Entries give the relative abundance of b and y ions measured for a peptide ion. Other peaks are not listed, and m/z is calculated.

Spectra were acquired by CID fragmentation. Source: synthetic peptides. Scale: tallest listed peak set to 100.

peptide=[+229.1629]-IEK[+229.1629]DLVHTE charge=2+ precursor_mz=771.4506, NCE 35
#1 249.108,1.1 <y2>
#2 343.254,9.6 <b1>
#3 386.167,24.5 <y3>
#4 472.297,8.5 <b2>
#5 472.794,59.6 <b4(2+)>
#6 485.235,4.3 <y4>
#7 529.337,36.2 <b5(2+)>
#8 578.871,70.2 <b6(2+)>
#9 598.320,22.3 <y5>
#10 600.327,4.3 <y8(2+)>
#11 647.400,100.0 <b7(2+)>
#12 697.924,46.8 <b8(2+)>
#13 713.346,6.4 <y6>
#14 829.555,5.3 <b3>
#15 944.582,62.7 <b4>
#16 1057.666,22.3 <b5>
#17 1070.604,9.6 <y7>
#18 1156.734,69.1 <b6>
#19 1199.647,7.4 <y8>
#20 1293.793,1.1 <b7>

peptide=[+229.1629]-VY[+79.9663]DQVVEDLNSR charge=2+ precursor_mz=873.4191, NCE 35
#1 262.151,1.0 <y2>
#2 329.239,7.0 <b1>
#3 376.194,6.0 <y3>
#4 489.278,74.0 <y4>
#5 572.268,6.0 <b2>
#6 587.789,3.0 <y10(2+)>
#7 604.305,30.0 <y5>
#8 687.295,100.0 <b3>
#9 709.303,2.0 <y11(2+)>
#10 733.348,24.0 <y6>
#11 815.354,36.0 <b4>
#12 832.416,32.0 <y7>
#13 914.422,30.0 <b5>
#14 931.484,24.0 <y8>
#15 1013.491,31.0 <b6>
#16 1059.543,65.0 <y9>
#17 1142.533,29.0 <b7>
#18 1174.570,5.0 <y10>
#19 1257.560,68.0 <b8>
#20 1370.644,8.0 <b9>
#21 1417.599,10.0 <y11>
#22 1484.687,5.0 <b10>
#23 1571.719,3.0 <b11>

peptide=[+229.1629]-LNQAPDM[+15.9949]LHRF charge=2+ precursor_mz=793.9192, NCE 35
#1 322.187,2.0 <y2>
#2 343.254,9.0 <b1>
#3 457.297,8.0 <b2>
#4 459.246,4.0 <y3>
#5 572.330,4.0 <y4>
#6 585.356,16.0 <b3>
#7 622.796,1.0 <y10(2+)>
#8 633.329,3.0 <b9(2+)>
#9 656.393,42.0 <b4>
#10 711.380,19.0 <b10(2+)>
#11 719.366,40.0 <y5>
#12 753.446,47.0 <b5>
#13 868.473,100.0 <b6>
#14 931.445,13.0 <y7>
#15 1002.483,7.0 <y8>
#16 1015.508,2.0 <b7>
#17 1128.592,4.0 <b8>
#18 1130.541,3.0 <y9>
#19 1244.584,8.0 <y10>
#20 1265.651,2.0 <b9>

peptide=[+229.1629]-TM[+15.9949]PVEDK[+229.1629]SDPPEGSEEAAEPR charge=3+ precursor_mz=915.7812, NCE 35
#1 272.172,1.0 <y2>
#2 543.289,1.0 <y5>
#3 634.791,2.0 <y12(2+)>
#4 672.331,1.0 <y6>
#5 739.384,100.0 <b9(2+)>
#6 888.406,2.0 <y8>
#7 945.427,2.0 <y9>
#8 1074.470,1.0 <y10>
#9 1102.027,1.0 <b16(2+)>
#10 1134.545,1.0 <y19(2+)>
#11 1237.586,7.0 <b19(2+)>
#12 1268.575,58.0 <y12>
#13 1477.761,2.0 <b9>

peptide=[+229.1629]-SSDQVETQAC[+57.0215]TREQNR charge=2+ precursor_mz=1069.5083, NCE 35
#1 317.202,2.9 <b1>
#2 417.220,10.1 <y3>
#3 519.261,71.0 <b3>
#4 546.263,8.7 <y4>
#5 632.297,11.6 <y10(2+)>
#6 647.320,18.8 <b4>
#7 702.364,1.4 <y5>
#8 746.388,20.3 <b5>
#9 796.880,4.3 <b12(2+)>
#10 803.412,2.9 <y6>
#11 810.381,100.0 <y13(2+)>
#12 861.402,8.7 <b13(2+)>
#13 867.895,13.0 <y14(2+)>
#14 875.431,55.1 <b6>
#15 911.411,13.0 <y15(2+)>
#16 925.431,18.8 <b14(2+)>
#17 963.443,8.7 <y7>
#18 976.478,8.7 <b7>
#19 982.453,50.7 <b15(2+)>
#20 1034.480,8.7 <y8>
#21 1104.537,10.1 <b8>
#22 1162.538,2.9 <y9>
#23 1175.574,7.2 <b9>
#24 1263.586,20.3 <y10>
#25 1335.605,4.3 <b10>
#26 1392.628,1.4 <y11>
#27 1436.652,1.4 <b11>
#28 1491.697,1.4 <y12>
#29 1592.754,5.8 <b12>
#30 1619.755,13.0 <y13>
#31 1721.796,8.7 <b13>
#32 1849.855,1.4 <b14>
#33 1963.898,10.1 <b15>

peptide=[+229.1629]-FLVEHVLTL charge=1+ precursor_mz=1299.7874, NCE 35
#1 377.239,2.0 <b1>
#2 490.323,10.0 <b2>
#3 589.391,17.0 <b3>
#4 718.434,42.0 <b4>
#5 810.472,1.0 <y7>
#6 855.493,75.0 <b5>
#7 923.556,2.0 <y8>
#8 954.561,100.0 <b6>
#9 1067.645,76.0 <b7>
#10 1168.693,25.0 <b8>

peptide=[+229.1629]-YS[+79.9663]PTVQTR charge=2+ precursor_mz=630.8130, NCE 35
#1 276.167,4.0 <y2>
#2 393.234,4.0 <b1>
#3 404.225,13.0 <y3>
#4 503.294,9.0 <y4>
#5 560.232,20.0 <b2>
#6 604.341,4.0 <y5>
#7 657.285,1.0 <b3>
#8 701.394,100.0 <y6>
#9 857.401,2.0 <b5>
#10 868.392,3.0 <y7>
#11 985.459,3.0 <b6>
#12 1086.507,2.0 <b7>

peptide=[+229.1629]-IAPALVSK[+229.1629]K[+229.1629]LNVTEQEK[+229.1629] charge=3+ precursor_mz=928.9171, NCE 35
#1 343.254,13.0 <b1>
#2 376.276,18.0 <y1>
#3 414.291,17.0 <b2>
#4 505.318,5.0 <y2>
#5 511.344,2.0 <b3>
#6 538.793,1.0 <y7(2+)>
#7 582.381,5.0 <b4>
#8 619.915,2.0 <b8(2+)>
#9 633.377,9.0 <y3>
#10 695.465,6.0 <b5>
#11 762.419,6.0 <y4>
#12 773.964,5.0 <y9(2+)>
#13 794.534,7.0 <b6>
#14 798.544,18.0 <b9(2+)>
#15 855.086,10.0 <b10(2+)>
#16 863.467,23.0 <y5>
#17 881.566,5.0 <b7>
#18 912.108,27.0 <b11(2+)>
#19 952.593,5.0 <y10(2+)>
#20 961.642,9.0 <b12(2+)>
#21 962.536,17.0 <y6>
#22 996.109,14.0 <y11(2+)>
#23 1012.166,3.0 <b13(2+)>
#24 1045.643,13.0 <y12(2+)>
#25 1076.578,18.0 <y7>
#26 1102.185,7.0 <y13(2+)>
#27 1137.704,5.0 <y14(2+)>
#28 1140.717,9.0 <b15(2+)>
#29 1186.230,100.0 <y15(2+)>
#30 1189.663,9.0 <y8>
#31 1205.238,23.0 <b16(2+)>
#32 1221.749,67.0 <y16(2+)>
#33 1238.824,2.0 <b8>
#34 1546.921,2.0 <y9>